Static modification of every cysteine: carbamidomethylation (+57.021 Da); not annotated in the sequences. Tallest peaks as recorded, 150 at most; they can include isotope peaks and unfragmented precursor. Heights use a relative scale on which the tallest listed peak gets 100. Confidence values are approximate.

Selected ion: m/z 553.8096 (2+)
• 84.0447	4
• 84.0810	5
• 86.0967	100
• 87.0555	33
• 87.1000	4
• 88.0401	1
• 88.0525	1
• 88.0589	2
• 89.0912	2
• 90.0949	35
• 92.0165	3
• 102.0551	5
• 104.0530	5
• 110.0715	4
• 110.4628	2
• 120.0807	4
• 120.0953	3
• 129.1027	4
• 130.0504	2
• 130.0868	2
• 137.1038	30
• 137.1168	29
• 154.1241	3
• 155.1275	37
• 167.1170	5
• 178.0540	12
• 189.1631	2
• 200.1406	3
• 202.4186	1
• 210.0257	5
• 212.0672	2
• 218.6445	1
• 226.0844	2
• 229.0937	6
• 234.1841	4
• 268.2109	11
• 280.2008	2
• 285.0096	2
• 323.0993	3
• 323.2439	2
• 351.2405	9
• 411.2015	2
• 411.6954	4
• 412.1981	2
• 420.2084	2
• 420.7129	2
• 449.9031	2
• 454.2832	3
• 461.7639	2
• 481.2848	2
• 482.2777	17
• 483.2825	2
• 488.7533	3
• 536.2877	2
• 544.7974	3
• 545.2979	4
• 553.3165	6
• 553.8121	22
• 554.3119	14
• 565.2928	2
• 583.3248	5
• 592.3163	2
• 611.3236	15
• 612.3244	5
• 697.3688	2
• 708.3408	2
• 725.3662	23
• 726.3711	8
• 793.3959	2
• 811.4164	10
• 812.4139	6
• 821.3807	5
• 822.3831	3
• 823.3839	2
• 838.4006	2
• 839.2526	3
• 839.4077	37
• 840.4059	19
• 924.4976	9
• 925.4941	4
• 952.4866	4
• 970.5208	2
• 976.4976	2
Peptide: R[+10.0083]LAMENNIK[+8.0142], probability 0.99
PTMs: a heavy SILAC label on R1 and a heavy SILAC label on K9; Chemical formula: C33[13C]12H81N9[15N]6O14S; Calculated monoisotopic mass: 1105.6033 Da; Error: +1.2 ppm; Explained intensity: 71%; Cleavages seen: 7 of 8; Protein's organism: Homo sapiens; Neutral mass: 1105.605 Da
Matched peaks: E-18 immonium at 84.04 | L/I immonium at 86.10 | N immonium at 87.06 | L/I immonium isotope at 87.10 | E immonium at 102.06 | M immonium at 104.05 | y1-18 at 137.12 | y1 at 155.13 | int(NN) at 229.09 | y2 at 268.21 | b2 at 280.20 | a3 at 323.24 | b3 at 351.24 | b7-18^2+ at 411.20 | b7-17^2+ at 411.70 | b7-17^2+ isotope at 412.20 | b7^2+ at 420.21 | a4 at 454.28 | b4 at 482.28 | b4 isotope at 483.28 | p-18^2+ at 544.80 | p-17^2+ at 545.30 | p^2+ at 553.81 | p^2+ isotope at 554.31 | a5 at 583.32 | b5 at 611.32 | b5 isotope at 612.32 | a6 at 697.37 | b6-17 at 708.34 | b6 at 725.37 | b6 isotope at 726.37 | a7 at 811.42 | a7 isotope at 812.41 | b7 at 839.41 | b7 isotope at 840.41 | a8 at 924.50 | a8 isotope at 925.49 | b8 at 952.49

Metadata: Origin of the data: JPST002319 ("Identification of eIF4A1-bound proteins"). The biological source of the sample is Homo sapiens. Sample details: strain: HEK293; material: cells; extract: streptavidin pulldown; silac mix: light naive cells vs heavy SBP-tagged eIF4A1-expressing cells. For digestion, trypsin was used. The mass spectrometer was Q Exactive.